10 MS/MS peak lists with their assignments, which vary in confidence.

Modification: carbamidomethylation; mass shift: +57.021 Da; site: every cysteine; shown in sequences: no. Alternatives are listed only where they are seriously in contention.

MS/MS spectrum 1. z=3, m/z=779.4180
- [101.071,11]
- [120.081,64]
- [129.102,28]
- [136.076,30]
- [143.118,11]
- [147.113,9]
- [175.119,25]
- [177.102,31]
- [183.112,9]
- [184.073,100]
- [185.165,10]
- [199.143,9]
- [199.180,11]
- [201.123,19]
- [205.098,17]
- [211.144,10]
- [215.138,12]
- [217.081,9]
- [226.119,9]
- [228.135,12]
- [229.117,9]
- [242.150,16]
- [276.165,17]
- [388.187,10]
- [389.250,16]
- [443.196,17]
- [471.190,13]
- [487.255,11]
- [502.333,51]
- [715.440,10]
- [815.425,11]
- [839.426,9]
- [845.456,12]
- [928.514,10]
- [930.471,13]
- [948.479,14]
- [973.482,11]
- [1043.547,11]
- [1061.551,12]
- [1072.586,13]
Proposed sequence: unknown

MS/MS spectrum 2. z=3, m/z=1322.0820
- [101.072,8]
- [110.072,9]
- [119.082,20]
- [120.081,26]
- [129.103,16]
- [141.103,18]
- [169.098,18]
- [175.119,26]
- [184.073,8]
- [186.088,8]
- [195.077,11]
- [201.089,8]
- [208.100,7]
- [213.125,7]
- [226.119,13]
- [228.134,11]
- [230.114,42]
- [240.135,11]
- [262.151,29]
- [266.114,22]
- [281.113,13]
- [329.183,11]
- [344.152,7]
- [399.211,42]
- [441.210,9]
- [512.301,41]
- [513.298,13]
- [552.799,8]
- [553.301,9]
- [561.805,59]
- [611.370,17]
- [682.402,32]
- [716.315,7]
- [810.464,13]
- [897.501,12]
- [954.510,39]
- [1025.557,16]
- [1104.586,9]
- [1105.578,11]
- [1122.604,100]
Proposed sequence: unidentified

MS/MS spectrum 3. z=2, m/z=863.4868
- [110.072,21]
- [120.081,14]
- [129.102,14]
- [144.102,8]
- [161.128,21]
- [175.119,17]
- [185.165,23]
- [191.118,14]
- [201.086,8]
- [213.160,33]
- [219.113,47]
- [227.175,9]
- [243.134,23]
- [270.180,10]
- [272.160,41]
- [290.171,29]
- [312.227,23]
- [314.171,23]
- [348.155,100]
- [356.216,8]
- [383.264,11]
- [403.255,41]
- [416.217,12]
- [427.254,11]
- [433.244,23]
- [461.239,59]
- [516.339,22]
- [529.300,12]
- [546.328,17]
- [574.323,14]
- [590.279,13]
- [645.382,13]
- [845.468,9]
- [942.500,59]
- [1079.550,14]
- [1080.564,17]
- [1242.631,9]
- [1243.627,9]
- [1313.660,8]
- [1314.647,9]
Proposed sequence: no confident match

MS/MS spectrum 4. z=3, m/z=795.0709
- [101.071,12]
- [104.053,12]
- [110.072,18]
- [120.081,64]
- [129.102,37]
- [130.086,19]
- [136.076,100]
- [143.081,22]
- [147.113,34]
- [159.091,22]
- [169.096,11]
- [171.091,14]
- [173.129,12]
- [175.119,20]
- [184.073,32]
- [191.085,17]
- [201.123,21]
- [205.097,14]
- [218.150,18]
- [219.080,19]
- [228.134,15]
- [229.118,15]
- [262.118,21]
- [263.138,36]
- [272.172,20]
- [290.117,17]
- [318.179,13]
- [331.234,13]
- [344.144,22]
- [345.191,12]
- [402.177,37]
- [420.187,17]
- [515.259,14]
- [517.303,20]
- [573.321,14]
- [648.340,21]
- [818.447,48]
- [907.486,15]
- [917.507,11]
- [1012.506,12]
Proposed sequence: no confident match

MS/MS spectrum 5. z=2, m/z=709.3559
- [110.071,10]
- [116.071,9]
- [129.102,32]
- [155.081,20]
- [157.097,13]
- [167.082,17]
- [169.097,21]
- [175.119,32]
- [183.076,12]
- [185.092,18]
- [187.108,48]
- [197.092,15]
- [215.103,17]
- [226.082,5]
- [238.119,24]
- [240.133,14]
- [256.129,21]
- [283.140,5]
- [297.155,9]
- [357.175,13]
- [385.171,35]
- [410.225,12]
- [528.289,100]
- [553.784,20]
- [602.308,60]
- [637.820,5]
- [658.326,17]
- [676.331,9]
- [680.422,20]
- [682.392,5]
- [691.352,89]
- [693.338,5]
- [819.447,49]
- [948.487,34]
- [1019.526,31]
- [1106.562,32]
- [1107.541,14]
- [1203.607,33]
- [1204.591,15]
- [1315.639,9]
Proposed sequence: unassigned

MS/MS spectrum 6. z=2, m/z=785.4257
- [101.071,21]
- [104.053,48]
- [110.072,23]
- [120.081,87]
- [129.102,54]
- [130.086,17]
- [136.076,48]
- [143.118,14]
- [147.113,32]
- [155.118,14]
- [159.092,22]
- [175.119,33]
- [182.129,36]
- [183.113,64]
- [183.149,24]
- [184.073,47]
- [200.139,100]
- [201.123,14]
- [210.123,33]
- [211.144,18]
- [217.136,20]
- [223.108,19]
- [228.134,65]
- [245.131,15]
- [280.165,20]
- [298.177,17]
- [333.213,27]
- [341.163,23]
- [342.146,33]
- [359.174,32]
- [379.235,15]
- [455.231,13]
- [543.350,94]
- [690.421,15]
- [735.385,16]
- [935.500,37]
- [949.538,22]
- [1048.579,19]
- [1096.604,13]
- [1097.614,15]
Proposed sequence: SYTGLLSLMQISTR - about even, 50%
Identified fragments:
m/z 101.07: imm(Q)
m/z 104.05: imm(M)
m/z 136.08: imm(Y)
m/z 175.12: y1
m/z 223.11: a2
m/z 735.39: y6
m/z 935.50: y8
m/z 1048.58: y9

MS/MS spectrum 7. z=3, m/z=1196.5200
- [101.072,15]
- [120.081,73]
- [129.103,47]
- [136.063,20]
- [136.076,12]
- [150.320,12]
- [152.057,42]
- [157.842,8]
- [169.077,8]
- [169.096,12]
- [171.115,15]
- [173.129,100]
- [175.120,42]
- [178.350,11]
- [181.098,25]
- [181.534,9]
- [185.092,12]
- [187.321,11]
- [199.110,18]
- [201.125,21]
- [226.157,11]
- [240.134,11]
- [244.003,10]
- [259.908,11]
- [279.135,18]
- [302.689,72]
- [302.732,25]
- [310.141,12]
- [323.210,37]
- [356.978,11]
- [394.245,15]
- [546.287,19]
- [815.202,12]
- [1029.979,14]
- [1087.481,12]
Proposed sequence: no reliable match

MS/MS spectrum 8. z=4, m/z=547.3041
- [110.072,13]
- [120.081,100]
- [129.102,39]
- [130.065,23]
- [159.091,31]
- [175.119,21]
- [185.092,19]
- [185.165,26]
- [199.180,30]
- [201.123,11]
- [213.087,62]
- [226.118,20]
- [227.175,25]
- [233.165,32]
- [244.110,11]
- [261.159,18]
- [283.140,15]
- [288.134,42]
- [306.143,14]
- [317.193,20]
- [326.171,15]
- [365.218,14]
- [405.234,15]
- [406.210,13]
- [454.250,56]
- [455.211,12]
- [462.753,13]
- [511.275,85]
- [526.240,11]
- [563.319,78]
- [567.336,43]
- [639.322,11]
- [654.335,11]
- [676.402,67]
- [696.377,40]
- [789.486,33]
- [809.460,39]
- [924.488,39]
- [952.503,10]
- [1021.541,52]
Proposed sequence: unknown

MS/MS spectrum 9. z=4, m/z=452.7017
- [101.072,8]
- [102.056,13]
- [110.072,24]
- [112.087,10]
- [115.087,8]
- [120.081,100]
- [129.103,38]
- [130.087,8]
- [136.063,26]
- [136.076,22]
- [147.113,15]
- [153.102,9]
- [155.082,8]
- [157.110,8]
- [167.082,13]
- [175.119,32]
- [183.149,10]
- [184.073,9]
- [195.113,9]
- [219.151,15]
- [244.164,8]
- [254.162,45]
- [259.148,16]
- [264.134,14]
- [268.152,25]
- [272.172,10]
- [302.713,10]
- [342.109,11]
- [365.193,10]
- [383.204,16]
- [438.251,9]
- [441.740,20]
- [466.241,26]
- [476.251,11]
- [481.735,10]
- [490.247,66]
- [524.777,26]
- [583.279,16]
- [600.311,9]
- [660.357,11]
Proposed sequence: KMGAQYMECSSKEMK - less likely, 30%
Identified fragments:
m/z 101.07: imm(Q)
m/z 102.06: imm(E)
m/z 129.10: y1-H2O
m/z 130.09: y1-NH3
m/z 136.08: imm(Y)
m/z 147.11: y1
m/z 259.15: y4-H2O++
m/z 268.15: y4++

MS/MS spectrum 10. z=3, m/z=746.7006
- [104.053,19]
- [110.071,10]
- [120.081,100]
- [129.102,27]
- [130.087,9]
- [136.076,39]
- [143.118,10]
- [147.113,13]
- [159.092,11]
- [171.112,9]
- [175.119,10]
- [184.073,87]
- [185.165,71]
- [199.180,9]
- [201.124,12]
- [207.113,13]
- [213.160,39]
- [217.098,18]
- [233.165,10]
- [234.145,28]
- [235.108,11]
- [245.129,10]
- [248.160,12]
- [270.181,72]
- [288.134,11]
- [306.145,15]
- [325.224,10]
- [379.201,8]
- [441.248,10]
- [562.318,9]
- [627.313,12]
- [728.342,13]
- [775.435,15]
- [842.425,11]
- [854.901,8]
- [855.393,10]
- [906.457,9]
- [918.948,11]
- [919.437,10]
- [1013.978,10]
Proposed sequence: no peptide assigned

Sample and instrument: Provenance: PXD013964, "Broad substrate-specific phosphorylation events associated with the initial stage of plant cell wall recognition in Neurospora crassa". Source species: Neurospora crassa. Protein digestion was performed with trypsin. The measurements were made on Q Exactive.